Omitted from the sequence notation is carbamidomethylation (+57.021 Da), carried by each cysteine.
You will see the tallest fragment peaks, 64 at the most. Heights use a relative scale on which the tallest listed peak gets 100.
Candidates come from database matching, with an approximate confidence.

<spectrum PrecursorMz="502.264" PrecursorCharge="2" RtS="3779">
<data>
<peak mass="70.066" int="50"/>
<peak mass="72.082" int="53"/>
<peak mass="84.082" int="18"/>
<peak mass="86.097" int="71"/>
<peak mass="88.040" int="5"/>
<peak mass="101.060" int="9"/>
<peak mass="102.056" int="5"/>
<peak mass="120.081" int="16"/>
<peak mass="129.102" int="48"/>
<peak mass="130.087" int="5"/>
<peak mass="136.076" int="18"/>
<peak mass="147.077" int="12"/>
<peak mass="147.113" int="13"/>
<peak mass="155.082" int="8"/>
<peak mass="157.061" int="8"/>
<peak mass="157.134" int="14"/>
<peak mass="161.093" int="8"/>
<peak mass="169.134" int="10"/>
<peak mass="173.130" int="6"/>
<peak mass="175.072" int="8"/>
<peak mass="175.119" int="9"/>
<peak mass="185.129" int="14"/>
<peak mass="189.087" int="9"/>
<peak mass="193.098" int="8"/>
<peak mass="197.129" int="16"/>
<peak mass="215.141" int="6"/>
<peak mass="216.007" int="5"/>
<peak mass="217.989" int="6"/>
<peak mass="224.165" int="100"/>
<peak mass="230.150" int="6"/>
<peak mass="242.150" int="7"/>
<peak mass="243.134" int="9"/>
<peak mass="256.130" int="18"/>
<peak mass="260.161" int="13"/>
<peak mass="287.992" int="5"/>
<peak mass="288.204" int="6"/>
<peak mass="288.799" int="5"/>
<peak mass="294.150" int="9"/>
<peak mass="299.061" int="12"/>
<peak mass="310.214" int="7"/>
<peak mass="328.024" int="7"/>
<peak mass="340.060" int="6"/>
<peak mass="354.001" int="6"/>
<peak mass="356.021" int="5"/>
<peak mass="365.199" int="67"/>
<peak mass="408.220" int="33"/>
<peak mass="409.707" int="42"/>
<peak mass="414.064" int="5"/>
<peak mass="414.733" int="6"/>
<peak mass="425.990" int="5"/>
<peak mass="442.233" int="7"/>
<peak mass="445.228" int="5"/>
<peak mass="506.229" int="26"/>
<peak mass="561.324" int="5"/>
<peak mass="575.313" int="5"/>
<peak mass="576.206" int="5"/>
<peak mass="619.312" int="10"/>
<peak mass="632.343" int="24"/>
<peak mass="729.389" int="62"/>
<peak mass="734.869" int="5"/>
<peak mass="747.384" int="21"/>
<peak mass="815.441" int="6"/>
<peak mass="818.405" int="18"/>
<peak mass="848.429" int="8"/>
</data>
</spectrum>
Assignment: STPVIPDM(ox)K
Certainty: more likely than not, 75%
Next best: other - less likely, 25%
Precursor neutral mass: 1002.513 Da
Peak assignments: 70.07 is imm. P; 72.08 is imm. V; 84.08 is imm. K-NH3; 86.10 is imm. L/I; 88.04 is imm. D; 129.10 is y1-H2O; 130.09 is y1-NH3; 147.11 is y1; 161.09 is a2; 189.09 is b2; 230.15 is y2-CH4SO; 294.15 is y2; 310.21 is PVI internal; 408.22 is y7(2+); 442.23 is y4-CH4SO; 506.23 is y4; 619.31 is y5; 815.44 is y7

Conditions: Sample origin: Saccharomyces cerevisiae. Experimental condition: treatment: anti-FLAG pull-down (bait Xrn1-FLAG); extract: SDS-PAGE in-gel tryptic digest. Enzymatic digestion was performed using trypsin. Mass spectrometer: Q Exactive. Fragmentation method: HCD.